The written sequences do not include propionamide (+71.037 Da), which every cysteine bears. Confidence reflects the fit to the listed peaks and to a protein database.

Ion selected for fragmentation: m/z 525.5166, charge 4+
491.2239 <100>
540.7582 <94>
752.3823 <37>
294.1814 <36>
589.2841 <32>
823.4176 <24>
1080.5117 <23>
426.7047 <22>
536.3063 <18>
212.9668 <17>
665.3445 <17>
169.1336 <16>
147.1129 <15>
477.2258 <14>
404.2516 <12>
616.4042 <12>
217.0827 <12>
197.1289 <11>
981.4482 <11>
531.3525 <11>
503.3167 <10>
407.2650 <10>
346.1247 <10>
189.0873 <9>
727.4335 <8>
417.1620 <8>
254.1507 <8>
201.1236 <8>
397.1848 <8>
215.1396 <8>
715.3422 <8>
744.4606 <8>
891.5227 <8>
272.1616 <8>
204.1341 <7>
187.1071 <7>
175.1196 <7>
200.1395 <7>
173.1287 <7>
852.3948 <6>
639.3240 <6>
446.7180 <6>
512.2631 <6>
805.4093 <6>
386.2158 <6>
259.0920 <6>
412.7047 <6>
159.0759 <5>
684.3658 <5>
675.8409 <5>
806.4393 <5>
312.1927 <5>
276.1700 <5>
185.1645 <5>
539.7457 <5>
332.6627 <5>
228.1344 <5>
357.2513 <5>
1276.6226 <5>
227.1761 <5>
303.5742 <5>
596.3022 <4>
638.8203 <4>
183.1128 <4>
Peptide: STHEFLHEVPVASEEIFK (confident)
PTMs: none
Monoisotopic mass: 2098.0371 Da
Error: +0.1 ppm
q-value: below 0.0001
Protein's organism: Bos taurus
Peak labels: y1+ at 147.1129, y2+ at 294.1814, y3+ at 407.2650, y3++ at 204.1341, y4+ at 536.3063, y5+ at 665.3445, y6+ at 752.3823, y7+ at 823.4176, b2+ at 189.0873, b6+ at 715.3422, b7+ at 852.3948, b7++ at 426.7047, b8+ at 981.4482, b8++ at 491.2239, b9+ at 1080.5117, b9++ at 540.7582, b10++ at 589.2841, b11+ at 1276.6226, b11++ at 638.8203, y2-H2O+ at 276.1700, y7-H2O+ at 805.4093, internal-VP-CO at 169.1336, internal-VP at 197.1289, internal-SE at 217.0827, internal-EE at 259.0920, internal-SEE at 346.1247, internal-ASEE at 417.1620, b11++ M+1 at 639.3240
Probable second peptide in the scan: ASLINNAFQLVSIGK (3+, m/z 525.63): b2+ at 159.0759, b3+ at 272.1616, y4+ at 404.2516, y5+ at 503.3167, y6+ at 616.4042, b7+ at 684.3658, y7+ at 744.4606

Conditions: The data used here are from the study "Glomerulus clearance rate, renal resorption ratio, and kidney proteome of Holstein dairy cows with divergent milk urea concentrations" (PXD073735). Source organism: Bos taurus. Recorded for this sample: strain: German Holstein; material: kidney cortex and medulla; medium: total mixed ration, 15% crude protein. The protease used was trypsin. What were the spectra measured on? Q Exactive HF.